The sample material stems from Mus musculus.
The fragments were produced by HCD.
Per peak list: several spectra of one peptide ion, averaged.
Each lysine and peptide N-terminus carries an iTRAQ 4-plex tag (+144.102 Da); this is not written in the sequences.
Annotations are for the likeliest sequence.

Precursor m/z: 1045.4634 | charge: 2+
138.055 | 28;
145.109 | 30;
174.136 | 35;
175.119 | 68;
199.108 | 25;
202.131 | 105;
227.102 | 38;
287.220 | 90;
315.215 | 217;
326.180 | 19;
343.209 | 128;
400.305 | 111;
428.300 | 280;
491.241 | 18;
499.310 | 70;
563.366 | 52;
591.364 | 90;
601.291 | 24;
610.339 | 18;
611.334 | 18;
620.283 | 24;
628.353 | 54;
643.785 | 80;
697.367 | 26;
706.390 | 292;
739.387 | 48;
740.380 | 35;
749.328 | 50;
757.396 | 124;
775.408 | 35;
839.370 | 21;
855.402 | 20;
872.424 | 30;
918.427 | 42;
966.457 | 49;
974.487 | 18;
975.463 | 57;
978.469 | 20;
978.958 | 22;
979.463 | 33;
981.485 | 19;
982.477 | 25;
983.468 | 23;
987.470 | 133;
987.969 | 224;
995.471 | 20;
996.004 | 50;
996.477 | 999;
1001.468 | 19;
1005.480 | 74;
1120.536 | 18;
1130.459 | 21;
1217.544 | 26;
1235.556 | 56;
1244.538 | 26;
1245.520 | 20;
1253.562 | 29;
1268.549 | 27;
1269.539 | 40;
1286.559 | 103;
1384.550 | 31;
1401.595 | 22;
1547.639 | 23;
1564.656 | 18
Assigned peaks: {"y1": 175.119, "y3": 343.209, "y4": 499.310, "y5": 628.353, "y6": 757.396, "y7": 872.424, "y8": 1001.468, "y11": 1384.550, "b1": 202.131, "b2": 315.215, "b3": 428.300, "b4": 591.364, "b5": 706.390, "y3-NH3": 326.180, "y5-H2O": 610.339, "y6-H2O": 739.387, "y7-NH3": 855.402, "y11-H3PO4": 1286.559, "y11-H3PO4++": 643.785, "y12-H3PO4": 1401.595, "y13-H3PO4": 1564.656, "y14-H3PO4++": 839.370, "b6-H2O": 775.408, "b9-H3PO4": 1120.536, "b10-H3PO4": 1235.556, "a1": 174.136, "a2": 287.220, "a3": 400.305, "a4": 563.366, "precursor-H3PO4++": 996.477, "tag ion": 145.109, "y6-H2O isotope": 740.380}
Proposed sequence: GLLYDSS[+79.9663]EEDEERPAR
Est. probability: 50%
Other possibilities: GLLYDS[+79.9663]SEEDEERPAR (prob. 45%)
The fragments leave the site open.
Source protein: DNA replication licensing factor MCM2 (Mcm2, P97310)